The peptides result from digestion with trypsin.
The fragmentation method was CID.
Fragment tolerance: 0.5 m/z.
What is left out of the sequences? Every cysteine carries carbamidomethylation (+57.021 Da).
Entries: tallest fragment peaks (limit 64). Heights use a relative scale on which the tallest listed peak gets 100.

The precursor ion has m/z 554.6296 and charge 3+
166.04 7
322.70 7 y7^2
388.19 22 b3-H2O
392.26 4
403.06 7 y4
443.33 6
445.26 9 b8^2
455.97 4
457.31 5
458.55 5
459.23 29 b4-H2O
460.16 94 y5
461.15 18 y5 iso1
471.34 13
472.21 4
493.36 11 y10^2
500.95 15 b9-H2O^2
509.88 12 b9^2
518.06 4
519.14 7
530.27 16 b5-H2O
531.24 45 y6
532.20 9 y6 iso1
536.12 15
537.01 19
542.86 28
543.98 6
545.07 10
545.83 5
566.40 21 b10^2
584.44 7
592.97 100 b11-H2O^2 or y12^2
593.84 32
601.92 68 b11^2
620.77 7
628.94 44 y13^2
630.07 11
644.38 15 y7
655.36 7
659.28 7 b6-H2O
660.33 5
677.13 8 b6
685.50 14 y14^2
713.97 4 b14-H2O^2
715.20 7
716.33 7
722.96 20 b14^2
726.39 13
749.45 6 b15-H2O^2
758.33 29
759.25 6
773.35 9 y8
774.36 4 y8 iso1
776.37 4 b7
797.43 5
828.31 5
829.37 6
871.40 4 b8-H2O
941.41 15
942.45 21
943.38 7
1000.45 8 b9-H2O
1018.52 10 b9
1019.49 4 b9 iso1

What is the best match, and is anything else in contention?
EYLAAEVLELAGNAAK (confident, 99%)

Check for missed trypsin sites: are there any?
None were missed.

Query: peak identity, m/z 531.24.
The identity of the m/z 531.24 peak is y6: the last 6 residues (AGNAAK), charge 1+.

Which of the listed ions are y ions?
y4, y5, y6, y7, y8, y10, y13 and y14.